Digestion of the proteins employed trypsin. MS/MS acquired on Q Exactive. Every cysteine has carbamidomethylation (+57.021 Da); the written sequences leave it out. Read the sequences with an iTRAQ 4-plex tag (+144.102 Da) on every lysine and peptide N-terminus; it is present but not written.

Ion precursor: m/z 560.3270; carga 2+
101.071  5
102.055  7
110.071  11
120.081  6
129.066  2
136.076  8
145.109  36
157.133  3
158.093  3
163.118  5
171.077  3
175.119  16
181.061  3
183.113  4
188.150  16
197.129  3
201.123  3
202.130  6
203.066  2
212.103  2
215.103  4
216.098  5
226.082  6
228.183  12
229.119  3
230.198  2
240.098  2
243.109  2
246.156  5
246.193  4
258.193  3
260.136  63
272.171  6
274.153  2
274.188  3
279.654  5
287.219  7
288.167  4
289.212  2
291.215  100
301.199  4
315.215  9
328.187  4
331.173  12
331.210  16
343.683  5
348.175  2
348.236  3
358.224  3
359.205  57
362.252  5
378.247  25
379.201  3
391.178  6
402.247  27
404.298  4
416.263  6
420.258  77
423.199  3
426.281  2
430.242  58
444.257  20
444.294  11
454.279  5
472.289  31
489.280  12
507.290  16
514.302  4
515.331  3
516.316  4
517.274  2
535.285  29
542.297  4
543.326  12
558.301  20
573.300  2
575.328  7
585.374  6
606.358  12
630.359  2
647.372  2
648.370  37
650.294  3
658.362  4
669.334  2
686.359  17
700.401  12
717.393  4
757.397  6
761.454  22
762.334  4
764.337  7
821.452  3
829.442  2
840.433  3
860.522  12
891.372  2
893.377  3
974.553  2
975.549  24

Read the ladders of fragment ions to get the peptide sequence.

For the precursor at m/z 560.3270 in charge state 2+, the neutral mass is 1118.639 Da.

y series (read from the C-terminus; start 19.018, water plus a proton):
y1 291.215: +272.197 = K(+144.10)
y2 420.258: +129.043 = E
y3 535.285: +115.027 = D
y4 648.370: +113.085 = L/I
y5 761.454: +113.084 = L/I
y6 860.522: +99.068 = V
Subtract the last y ion from the whole peptide (MH+): 259.12 = D with the terminal +144.10

Starting from a proton (1.007), the b series reads from the N-terminus:
b1 260.136: +259.129 = D with the terminal +144.10
b2 359.205: +99.069 = V
b3 472.289: +113.084 = L/I
b4 585.374: +113.085 = L/I
b5 700.401: +115.027 = D
b6 829.442: +129.041 = E
From the end of the b ladder to the whole peptide (MH+, less water): 272.19 = K(+144.10)

DVILDEK matches; calculated mass 1118.643 Da. The masses do not tell L from I, so that choice is not read from the ladders.

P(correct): 0.99
Explained peaks:
y1	291.215
y2	420.258
y3	535.285
y4	648.370
y5	761.454
y6	860.522
b1	260.136
b2	359.205
b3	472.289
b4	585.374
b5	700.401
b6	829.442
y1-NH3	274.188
y2-H2O	402.247
y3-H2O	517.274
y4-H2O	630.359
b3-H2O	454.279
a2	331.210
a3	444.294
internal LD-CO	201.123
internal LD	229.119
imm(E)	102.055
whole tag	145.109